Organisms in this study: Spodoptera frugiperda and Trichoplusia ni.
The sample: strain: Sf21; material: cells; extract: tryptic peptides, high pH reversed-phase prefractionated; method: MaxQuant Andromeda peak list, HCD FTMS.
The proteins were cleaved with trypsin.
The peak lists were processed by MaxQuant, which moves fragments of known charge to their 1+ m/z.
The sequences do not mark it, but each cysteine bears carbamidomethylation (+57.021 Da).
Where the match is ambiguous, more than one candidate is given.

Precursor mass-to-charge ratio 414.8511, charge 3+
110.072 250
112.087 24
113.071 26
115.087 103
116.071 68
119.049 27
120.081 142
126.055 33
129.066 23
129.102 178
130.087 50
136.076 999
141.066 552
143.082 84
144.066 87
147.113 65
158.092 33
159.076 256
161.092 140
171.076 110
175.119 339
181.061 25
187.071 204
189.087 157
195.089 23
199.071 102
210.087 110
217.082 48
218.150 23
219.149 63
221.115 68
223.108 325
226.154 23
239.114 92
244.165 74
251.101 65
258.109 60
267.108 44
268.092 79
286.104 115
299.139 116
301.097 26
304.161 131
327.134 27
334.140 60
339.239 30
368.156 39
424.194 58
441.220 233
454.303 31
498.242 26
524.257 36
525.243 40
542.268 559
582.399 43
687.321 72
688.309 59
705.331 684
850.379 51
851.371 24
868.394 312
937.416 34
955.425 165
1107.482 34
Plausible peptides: {"ADTSYYTHER": 0.99}
Mods: none; Formula: C53H75N15O20; Calculated mass: 1241.5313 Da; Precursor mass error: +0.2 ppm
Fragment annotation: y1+ at 175.119, y2+ at 304.161, y3+ at 441.220, y3++ at 221.115, y4+ at 542.268, y5+ at 705.331, y6+ at 868.394, y7+ at 955.425, b2+ at 187.071, y1-NH3+ at 158.092, y3-NH3+ at 424.194, y4-H2O+ at 524.257, y4-NH3+ at 525.243, y5-H2O+ at 687.321, y5-NH3+ at 688.309, y6-H2O+ at 850.379, y6-NH3+ at 851.371, y7-H2O+ at 937.416, a2+ at 159.076, internal TS-CO at 161.092, internal TS-H2O at 171.076, internal TS at 189.087, internal DT-H2O at 199.071, internal DT at 217.082, internal SY-CO at 223.108, internal TH at 239.114, internal SY at 251.101, internal HE at 267.108, internal YY-CO at 299.139, internal YY at 327.134, internal THE at 368.156, immonium H at 110.072, immonium R-NH3 at 112.087, immonium Y at 136.076